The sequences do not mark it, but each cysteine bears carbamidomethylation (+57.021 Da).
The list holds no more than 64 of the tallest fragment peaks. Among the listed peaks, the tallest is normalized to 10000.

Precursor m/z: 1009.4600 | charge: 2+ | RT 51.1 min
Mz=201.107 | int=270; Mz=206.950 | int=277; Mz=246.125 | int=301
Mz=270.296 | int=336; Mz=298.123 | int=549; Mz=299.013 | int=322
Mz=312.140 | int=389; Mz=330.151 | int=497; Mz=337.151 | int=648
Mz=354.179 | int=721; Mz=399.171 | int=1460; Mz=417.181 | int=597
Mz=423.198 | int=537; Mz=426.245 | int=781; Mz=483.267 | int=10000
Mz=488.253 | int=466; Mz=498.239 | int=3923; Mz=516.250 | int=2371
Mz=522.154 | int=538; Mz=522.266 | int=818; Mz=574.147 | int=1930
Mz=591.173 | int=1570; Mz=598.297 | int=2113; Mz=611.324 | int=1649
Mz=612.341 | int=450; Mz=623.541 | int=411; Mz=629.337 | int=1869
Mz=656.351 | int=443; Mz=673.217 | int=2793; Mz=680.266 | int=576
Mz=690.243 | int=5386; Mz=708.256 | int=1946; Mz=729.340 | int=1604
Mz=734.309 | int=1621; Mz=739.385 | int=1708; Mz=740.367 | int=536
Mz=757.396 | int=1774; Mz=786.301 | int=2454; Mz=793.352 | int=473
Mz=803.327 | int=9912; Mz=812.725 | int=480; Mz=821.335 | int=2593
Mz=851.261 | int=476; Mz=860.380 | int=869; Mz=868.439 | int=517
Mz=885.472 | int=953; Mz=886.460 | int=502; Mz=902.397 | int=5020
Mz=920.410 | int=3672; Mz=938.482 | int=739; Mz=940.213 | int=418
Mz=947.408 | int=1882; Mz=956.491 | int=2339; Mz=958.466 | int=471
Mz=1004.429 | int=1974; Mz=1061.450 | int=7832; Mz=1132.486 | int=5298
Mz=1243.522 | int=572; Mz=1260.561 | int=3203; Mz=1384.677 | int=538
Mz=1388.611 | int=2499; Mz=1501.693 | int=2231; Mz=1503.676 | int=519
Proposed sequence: TPMSVLQQAGGSMMDGPGPR at M+1, probability 90%
Mods: none
Elemental formula: C82H137N25O28S3
Bonds covered: 14 of 19
Neutral mass: 2016.905 Da (M+1 peak)
Peak annotations:
ion	m/z
b3-H2O	312.140
b3	330.151
b4-H2O	399.171
b4	417.181
y4	426.245
y5	483.267
a5	488.253
b5-H2O	498.239
b5	516.250
y6	598.297
b6-H2O	611.324
b6	629.337
PMSVLQ internal	656.351
y7	729.340
b7-H2O	739.385
b7-NH3	740.367
b7	757.396
y8	860.380
b8-NH3	868.439
b9-H2O	938.482
y9	947.408
b9	956.491
y10	1004.429
y11	1061.450
y12	1132.486
y13-NH3	1243.522
y13	1260.561
y14	1388.611
y15	1501.693

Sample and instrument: Sample: Homo sapiens. The digest was prepared with trypsin. Fragmentation = HCD.